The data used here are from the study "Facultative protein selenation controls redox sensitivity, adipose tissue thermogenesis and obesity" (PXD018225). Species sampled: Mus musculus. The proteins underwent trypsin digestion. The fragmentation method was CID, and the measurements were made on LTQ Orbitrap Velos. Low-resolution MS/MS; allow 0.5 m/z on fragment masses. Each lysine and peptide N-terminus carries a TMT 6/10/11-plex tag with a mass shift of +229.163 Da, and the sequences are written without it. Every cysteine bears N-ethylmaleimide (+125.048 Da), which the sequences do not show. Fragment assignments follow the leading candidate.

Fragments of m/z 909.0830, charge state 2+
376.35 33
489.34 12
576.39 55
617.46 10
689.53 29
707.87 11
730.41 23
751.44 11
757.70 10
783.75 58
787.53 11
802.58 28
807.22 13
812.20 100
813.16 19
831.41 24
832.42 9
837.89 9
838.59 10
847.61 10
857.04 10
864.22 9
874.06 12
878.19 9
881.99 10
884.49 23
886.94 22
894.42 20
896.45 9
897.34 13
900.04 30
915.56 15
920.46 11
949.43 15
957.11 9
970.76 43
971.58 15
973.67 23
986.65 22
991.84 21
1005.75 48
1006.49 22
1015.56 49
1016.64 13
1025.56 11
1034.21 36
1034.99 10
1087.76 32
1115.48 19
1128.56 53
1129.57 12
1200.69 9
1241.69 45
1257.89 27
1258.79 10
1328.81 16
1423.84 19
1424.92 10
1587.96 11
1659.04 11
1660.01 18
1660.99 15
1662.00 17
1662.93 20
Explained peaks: {"y1": 376.35, "y2": 489.34, "y3": 576.39, "b4": 617.46, "y4": 689.53, "b5": 730.41, "y5": 802.58, "b6": 831.41, "b6 iso1": 832.42, "b7-H2O": 884.49, "parent-H2O^2": 900.04, "y6": 915.56, "y7": 986.65, "b8": 1015.56, "b8 iso1": 1016.64, "y8": 1087.76, "b9": 1128.56, "b9 iso1": 1129.57, "y9": 1200.69, "b10": 1241.69, "y10": 1257.89, "y10 iso1": 1258.79, "b11": 1328.81, "b12-H2O": 1423.84, "b12-H2O iso1": 1424.92}
ID: TTQGLTALLLSLK, 99%
Modifications: only the fixed ones | Formula: C77[13C]8H151N17[15N]2O23 | Monoisotopic mass: 1816.1439 Da | Precursor error: +4.1 ppm | Matched intensity: 45% | Cleavages seen: 10 of 12 | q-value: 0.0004 | From protein: Vacuolar protein sorting-associated protein 45 (Vps45, P97390) | Organism: Mus musculus